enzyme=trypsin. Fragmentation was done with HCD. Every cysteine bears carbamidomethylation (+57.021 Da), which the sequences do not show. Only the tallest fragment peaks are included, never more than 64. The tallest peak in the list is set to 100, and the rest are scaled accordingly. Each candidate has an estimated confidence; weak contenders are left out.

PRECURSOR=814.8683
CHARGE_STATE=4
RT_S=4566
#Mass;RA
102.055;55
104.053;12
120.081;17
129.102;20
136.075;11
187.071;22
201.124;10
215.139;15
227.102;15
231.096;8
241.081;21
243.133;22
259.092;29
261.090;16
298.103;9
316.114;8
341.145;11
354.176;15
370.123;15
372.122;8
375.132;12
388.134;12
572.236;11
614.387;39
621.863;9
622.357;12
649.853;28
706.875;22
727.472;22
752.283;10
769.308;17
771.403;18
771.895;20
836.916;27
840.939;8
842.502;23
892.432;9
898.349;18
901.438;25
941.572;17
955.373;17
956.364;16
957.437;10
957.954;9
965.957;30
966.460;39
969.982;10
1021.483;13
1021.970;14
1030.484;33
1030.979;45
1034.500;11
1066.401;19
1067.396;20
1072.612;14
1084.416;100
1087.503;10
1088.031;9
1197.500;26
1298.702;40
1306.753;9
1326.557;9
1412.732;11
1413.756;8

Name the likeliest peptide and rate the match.
AGPGADNGEEGEIEEEMENPEMVDLPEKLK, probability 0.99

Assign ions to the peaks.
614.387: y5
727.472: y6
842.502: y7
941.572: y8
1072.612: y9
1298.702: y11
649.853: y11(2+)
1412.732: y12
706.875: y12(2+)
771.403: y13(2+)
836.916: y14(2+)
901.438: y15(2+)
965.957: y16(2+)
1030.484: y17(2+)
354.176: b5
769.308: b9
898.349: b10
955.373: b11
1084.416: b12
1197.500: b13
1326.557: b14
129.102: y1-H2O
892.432: y15-H2O(2+)
957.437: y16-NH3(2+)
1021.483: y17-H2O(2+)
1021.970: y17-NH3(2+)
752.283: b9-NH3
1066.401: b12-H2O
1067.396: b12-NH3
187.071: int AD
215.139: int EI-CO
227.102: int PE
231.096: int EE-CO
241.081: int EE-H2O
243.133: int EI
259.092: int EE
261.090: int EM
298.103: int GEE-H2O
316.114: int GEE
341.145: int ENP
370.123: int EEE-H2O
375.132: int MEN
388.134: int EEE
572.236: int PEMVD
102.055: immonium E
104.053: immonium M
966.460: y16(2+) iso1
1030.979: y17(2+) iso1

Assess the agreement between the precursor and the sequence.
A theoretical m/z of 814.8682 puts the error at +0.2 ppm.

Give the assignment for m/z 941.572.
Ion y8 is the peak at m/z 941.572: the last 8 residues (VDLPEKLK), charge 1+.

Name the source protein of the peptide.
Metastasis-associated protein MTA1 (MTA1, Q13330), residues 71 to 100.